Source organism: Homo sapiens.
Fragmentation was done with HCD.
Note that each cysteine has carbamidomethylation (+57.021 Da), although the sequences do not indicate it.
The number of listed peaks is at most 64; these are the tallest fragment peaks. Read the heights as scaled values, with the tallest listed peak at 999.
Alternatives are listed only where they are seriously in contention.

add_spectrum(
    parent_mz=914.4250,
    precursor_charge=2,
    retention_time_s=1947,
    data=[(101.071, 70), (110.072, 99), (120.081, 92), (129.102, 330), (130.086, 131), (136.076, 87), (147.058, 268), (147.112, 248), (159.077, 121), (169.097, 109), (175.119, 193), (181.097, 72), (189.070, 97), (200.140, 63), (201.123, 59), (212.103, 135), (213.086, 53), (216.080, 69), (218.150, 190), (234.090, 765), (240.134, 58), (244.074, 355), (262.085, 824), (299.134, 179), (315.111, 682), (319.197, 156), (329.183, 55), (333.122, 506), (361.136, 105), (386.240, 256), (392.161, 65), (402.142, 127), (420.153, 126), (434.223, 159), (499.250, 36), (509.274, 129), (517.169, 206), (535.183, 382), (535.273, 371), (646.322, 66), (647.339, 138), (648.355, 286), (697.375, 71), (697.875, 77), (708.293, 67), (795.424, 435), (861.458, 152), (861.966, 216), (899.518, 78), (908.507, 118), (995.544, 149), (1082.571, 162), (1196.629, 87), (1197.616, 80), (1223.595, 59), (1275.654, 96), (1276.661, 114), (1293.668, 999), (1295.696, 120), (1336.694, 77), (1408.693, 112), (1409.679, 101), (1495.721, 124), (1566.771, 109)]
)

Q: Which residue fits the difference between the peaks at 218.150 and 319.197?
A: The observed gap, 101.047, agrees with the residue mass of threonine (T), 101.048.

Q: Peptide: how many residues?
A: Its length is 17 residues.

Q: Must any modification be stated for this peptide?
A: Yes (carbamylation on the N-terminus).

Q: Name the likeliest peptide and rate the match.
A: (+43.01)-MSASDPNSSIFLTDTAK
Match probability: 99%

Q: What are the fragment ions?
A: [(120.081, "immonium F"), (129.102, "y1-18"), (130.086, "y1-17"), (147.058, "a1"), (147.112, "y1"), (159.077, "int. SA"), (200.140, "y2-18"), (201.123, "y2-17"), (212.103, "int. PN"), (213.086, "int. DP"), (218.150, "y2"), (234.090, "a2"), (244.074, "b2-18"), (262.085, "b2"), (299.134, "int. PNS"), (315.111, "b3-18"), (319.197, "y3"), (333.122, "b3"), (361.136, "int. SASD"), (392.161, "a4"), (402.142, "b4-18"), (420.153, "b4"), (434.223, "y4"), (499.250, "int. PNSSI"), (517.169, "b5-18"), (535.183, "b5"), (535.273, "y5"), (646.322, "int. PNSSIF"), (647.339, "y12^2"), (648.355, "y6"), (795.424, "y7"), (908.507, "y8"), (995.544, "y9"), (1082.571, "y10"), (1275.654, "y12-18"), (1276.661, "y12-18 iso1"), (1293.668, "y12"), (1408.693, "y13"), (1495.721, "y14"), (1566.771, "y15")]

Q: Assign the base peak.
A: For m/z 1293.668, the assignment is y12: the last 12 residues (PNSSIFLTDTAK), charge 1+.

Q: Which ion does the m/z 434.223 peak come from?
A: You are looking at y4 at m/z 434.223, which corresponds to the last 4 residues (DTAK), charge 1+.

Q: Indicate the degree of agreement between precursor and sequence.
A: Compared with the calculated m/z (914.4251), the error amounts to -0.1 ppm.

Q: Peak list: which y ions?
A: y1, y2, y3, y4, y5, y6, y7, y8, y9, y10, y12, y13, y14 and y15.